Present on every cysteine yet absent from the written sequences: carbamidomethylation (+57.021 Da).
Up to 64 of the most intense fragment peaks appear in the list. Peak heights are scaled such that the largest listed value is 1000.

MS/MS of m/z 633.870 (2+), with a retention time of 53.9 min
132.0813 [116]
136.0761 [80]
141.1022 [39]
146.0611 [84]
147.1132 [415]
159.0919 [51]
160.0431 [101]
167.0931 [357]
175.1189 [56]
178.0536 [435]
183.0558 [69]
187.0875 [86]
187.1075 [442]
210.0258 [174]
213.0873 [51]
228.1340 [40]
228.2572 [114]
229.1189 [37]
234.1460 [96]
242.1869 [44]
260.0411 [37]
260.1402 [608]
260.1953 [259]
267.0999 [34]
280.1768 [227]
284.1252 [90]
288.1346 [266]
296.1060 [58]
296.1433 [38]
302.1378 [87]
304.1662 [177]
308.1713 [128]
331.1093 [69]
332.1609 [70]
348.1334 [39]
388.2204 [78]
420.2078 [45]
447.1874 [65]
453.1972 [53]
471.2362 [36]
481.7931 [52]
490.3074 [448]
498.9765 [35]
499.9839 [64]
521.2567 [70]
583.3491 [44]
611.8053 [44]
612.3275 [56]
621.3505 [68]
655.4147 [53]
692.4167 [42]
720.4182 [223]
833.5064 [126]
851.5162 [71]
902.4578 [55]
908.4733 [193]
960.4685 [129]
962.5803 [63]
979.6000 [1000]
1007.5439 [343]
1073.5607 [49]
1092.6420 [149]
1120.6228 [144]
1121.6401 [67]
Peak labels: 147.1132 [y1], 260.1953 [y2], 655.4147 [y7], 979.6000 [y10], 490.3074 [y10^2+], 583.3491 [y11^2+], 288.1346 [b2], 612.3275 [b5], 908.4733 [b9], 1007.5439 [b10], 1120.6228 [b11], 242.1869 [y2-18], 962.5803 [y10-17], 481.7931 [y10-17^2+], 260.1402 [a2], 228.1340 [int GAV], 159.0919 [imm(W)]
Possible sequences: {"TWPARPAGAVLK": "very high, 99%"}
Mods: none
Formula: C59H95N17O14
Bonds covered: 6 of 11
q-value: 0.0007
Observed mass: 1265.725 Da
Residues whose order the peaks leave open: P3-R5, P6-A9

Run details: The sample derives from Temnothorax nylanderi. Protein cleavage by trypsin. The peptide ions were fragmented by HCD; the mass spectrometer was Q Exactive HF.